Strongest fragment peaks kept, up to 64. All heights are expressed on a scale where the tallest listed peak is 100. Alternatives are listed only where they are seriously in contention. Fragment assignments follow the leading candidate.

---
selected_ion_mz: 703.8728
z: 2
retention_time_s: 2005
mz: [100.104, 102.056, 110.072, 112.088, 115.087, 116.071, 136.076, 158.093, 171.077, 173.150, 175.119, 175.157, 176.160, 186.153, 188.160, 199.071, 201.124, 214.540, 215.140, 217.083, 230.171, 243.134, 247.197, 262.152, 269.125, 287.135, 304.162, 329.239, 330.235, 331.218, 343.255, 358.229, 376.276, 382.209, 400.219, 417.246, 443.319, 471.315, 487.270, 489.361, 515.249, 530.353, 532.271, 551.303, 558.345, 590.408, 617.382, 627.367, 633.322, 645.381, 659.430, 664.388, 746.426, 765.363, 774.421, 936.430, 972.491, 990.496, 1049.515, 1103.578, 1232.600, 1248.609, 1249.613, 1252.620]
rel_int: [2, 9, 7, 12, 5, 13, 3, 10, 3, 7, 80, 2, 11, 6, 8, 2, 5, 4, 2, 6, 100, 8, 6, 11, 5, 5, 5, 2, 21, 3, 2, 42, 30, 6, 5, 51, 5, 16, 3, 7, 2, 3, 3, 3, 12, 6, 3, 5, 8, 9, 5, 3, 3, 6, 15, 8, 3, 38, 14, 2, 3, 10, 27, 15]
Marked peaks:
- y1, 175.119
- y2, 304.162
- y3, 417.246
- y4, 532.271
- y5, 633.322
- y8, 936.430
- y9, 1049.515
- b1, 358.229
- b2, 471.315
- b3, 558.345
- b4, 645.381
- b5, 774.421
- b7, 990.496
- b8, 1103.578
- y1-NH3, 158.093
- y2-NH3, 287.135
- y3-NH3, 400.219
- y4-NH3, 515.249
- b4-H2O, 627.367
- b7-H2O, 972.491
- a1, 330.235
- a2, 443.319
- a3, 530.353
- a4, 617.382
- a5, 746.426
- internal SE-H2O, 199.071
- internal LS, 201.124
- internal LE-CO, 215.140
- internal SE, 217.083
- internal LE, 243.134
- imm(E), 102.056
- imm(R-NH3), 112.088
- cleaved tag, 230.171
Best match: [+229.1629]-QLSSETDLER
Confidence in the match: confident
Modifications: a TMT 6/10/11-plex tag on the N-terminus | Formula: C55[13C]4H100N15[15N]O23 | Error: +4.2 ppm | Bond coverage: 9 of 9 | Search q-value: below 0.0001 | Species: Mus musculus | Neutral mass: 1405.731 Da

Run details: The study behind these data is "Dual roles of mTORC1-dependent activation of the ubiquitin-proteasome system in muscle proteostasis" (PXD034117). Biological source: Mus musculus. Proteolytic enzyme: trypsin. MS used: Q Exactive HF.